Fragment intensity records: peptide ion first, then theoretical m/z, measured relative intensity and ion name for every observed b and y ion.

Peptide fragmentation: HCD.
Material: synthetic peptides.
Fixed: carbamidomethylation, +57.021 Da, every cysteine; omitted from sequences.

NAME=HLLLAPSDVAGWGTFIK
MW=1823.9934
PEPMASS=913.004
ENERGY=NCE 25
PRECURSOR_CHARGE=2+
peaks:
548.36 ... 100 [b5]
251.15 ... 88 [b2]
1277.65 ... 88 [y12]
477.32 ... 44 [b4]
364.23 ... 37 [b3]
1574.86 ... 34 [y15]
1348.69 ... 32 [y13]
1461.77 ... 22 [y14]
565.33 ... 8 [y5]
978.54 ... 7 [y9]
808.44 ... 6 [y7]
147.11 ... 5 [y1]
847.47 ... 5 [b8]
879.47 ... 5 [y8]
260.20 ... 4 [y2]
1260.67 ... 4 [b12]
407.27 ... 3 [y3]
946.54 ... 3 [b9]
1017.57 ... 3 [b10]
630.84 ... 2 [b12++]
639.33 ... 2 [y12++]
751.41 ... 2 [y6]
844.47 ... 2 [y16++]
1074.59 ... 2 [b11]
1180.60 ... 2 [y11]
1565.81 ... 2 [b15]
1687.94 ... 2 [y16]
508.31 ... 1 [y4]
645.41 ... 1 [b6]
674.85 ... 1 [y13++]
1317.69 ... 1 [b13]
1418.74 ... 1 [b14]
1678.90 ... 1 [b16]
$$$$

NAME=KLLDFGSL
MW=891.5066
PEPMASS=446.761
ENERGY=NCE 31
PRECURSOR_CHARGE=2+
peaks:
132.10 ... 100 [y1]
219.13 ... 49 [y2]
761.42 ... 34 [b7]
674.39 ... 32 [b6]
470.30 ... 31 [b4]
355.27 ... 19 [b3]
617.37 ... 14 [b5]
242.19 ... 7 [b2]
$$$$

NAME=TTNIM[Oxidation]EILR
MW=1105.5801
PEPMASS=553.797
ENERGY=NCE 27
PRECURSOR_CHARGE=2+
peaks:
904.49 ... 100 [y7]
677.37 ... 77 [y5]
790.45 ... 39 [y6]
203.10 ... 38 [b2]
530.33 ... 23 [y4]
452.75 ... 21 [y7++]
317.15 ... 18 [b3]
288.20 ... 14 [y2]
503.27 ... 13 [y8++]
401.29 ... 9 [y3]
395.73 ... 7 [y6++]
430.23 ... 7 [b4]
175.12 ... 5 [y1]
1005.54 ... 5 [y8]
339.19 ... 2 [y5++]
577.27 ... 2 [b5]
706.31 ... 2 [b6]
819.39 ... 2 [b7]
932.48 ... 1 [b8]
$$$$

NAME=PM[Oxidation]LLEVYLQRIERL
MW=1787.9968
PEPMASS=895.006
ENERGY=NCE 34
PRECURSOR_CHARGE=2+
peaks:
245.10 ... 100 [b2]
288.20 ... 74 [y2]
595.36 ... 56 [y9++]
358.18 ... 47 [b3]
772.96 ... 31 [y12++]
1090.64 ... 29 [y8]
1189.71 ... 25 [y9]
1318.75 ... 22 [y10]
530.33 ... 21 [y4]
686.89 ... 19 [b11++]
417.25 ... 18 [y3]
716.42 ... 16 [y11++]
471.26 ... 14 [b4]
600.31 ... 14 [b5]
699.37 ... 14 [b6]
751.41 ... 13 [b12++]
$$$$

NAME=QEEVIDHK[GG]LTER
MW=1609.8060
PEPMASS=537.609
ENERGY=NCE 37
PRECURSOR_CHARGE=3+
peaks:
518.29 ... 100 [y4]
449.25 ... 84 [y6++]
760.43 ... 80 [y5]
563.30 ... 48 [y8++]
405.21 ... 44 [y3]
506.76 ... 40 [y7++]
175.12 ... 39 [y1]
1012.52 ... 39 [y7]
897.49 ... 29 [y6]
612.84 ... 19 [y9++]
677.36 ... 16 [y10++]
1125.60 ... 14 [y8]
304.16 ... 11 [y2]
258.11 ... 5 [b2]
851.39 ... 4 [b7]
741.88 ... 3 [y11++]
$$$$

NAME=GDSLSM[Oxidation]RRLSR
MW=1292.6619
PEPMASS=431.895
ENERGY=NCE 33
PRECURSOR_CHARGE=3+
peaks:
173.06 ... 100 [b2]
260.09 ... 62 [b3]
175.12 ... 37 [y1]
266.17 ... 25 [y4++]
344.22 ... 25 [y5++]
$$$$

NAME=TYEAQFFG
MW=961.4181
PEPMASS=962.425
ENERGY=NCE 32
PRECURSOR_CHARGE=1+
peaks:
394.16 ... 100 [b3]
265.12 ... 94 [b2]
465.20 ... 43 [b4]
593.26 ... 23 [b5]
223.11 ... 21 [y2]
740.33 ... 14 [b6]
370.18 ... 13 [y3]
$$$$

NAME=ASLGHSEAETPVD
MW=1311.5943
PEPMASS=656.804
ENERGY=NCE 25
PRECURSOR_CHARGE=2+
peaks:
330.17 ... 100 [y3]
983.44 ... 76 [b10]
540.75 ... 24 [b11++]
882.40 ... 20 [b9]
431.21 ... 16 [y4]
590.29 ... 15 [b12++]
492.23 ... 11 [b10++]
753.35 ... 6 [b8]
682.32 ... 5 [b7]
233.11 ... 3 [y2]
134.04 ... 2 [y1]
441.70 ... 2 [b9++]
466.24 ... 2 [b5]
553.27 ... 2 [b6]
$$$$

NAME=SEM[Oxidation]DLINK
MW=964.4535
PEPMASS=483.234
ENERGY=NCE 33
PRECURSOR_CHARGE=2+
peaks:
261.16 ... 100 [y2]
749.39 ... 69 [y6]
147.11 ... 54 [y1]
217.08 ... 54 [b2]
602.35 ... 48 [y5]
374.24 ... 45 [y3]
487.32 ... 25 [y4]
479.14 ... 19 [b4]
592.23 ... 13 [b5]
244.17 ... 8 [y4++]
364.12 ... 7 [b3]
375.20 ... 7 [y6++]
878.43 ... 6 [y7]
439.72 ... 3 [y7++]
$$$$

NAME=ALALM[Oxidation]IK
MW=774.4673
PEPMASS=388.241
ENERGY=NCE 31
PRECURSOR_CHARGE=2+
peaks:
591.35 ... 100 [y5]
185.13 ... 43 [b2]
520.32 ... 28 [y4]
407.23 ... 19 [y3]
260.20 ... 16 [y2]
147.11 ... 11 [y1]
704.44 ... 7 [y6]
256.17 ... 4 [b3]
352.72 ... 2 [y6++]
$$$$

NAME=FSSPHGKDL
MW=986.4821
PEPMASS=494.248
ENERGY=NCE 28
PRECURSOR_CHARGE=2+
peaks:
666.36 ... 100 [y6]
840.42 ... 72 [y8]
753.39 ... 65 [y7]
377.20 ... 54 [y7++]
333.68 ... 51 [y6++]
569.30 ... 46 [y5]
235.11 ... 44 [b2]
420.71 ... 38 [y8++]
432.25 ... 35 [y4]
428.70 ... 33 [b8++]
285.16 ... 31 [y5++]
247.13 ... 19 [y2]
741.37 ... 16 [b7]
132.10 ... 14 [y1]
556.25 ... 13 [b5]
856.39 ... 12 [b8]
322.14 ... 6 [b3]
375.22 ... 6 [y3]
419.19 ... 3 [b4]
613.27 ... 3 [b6]
$$$$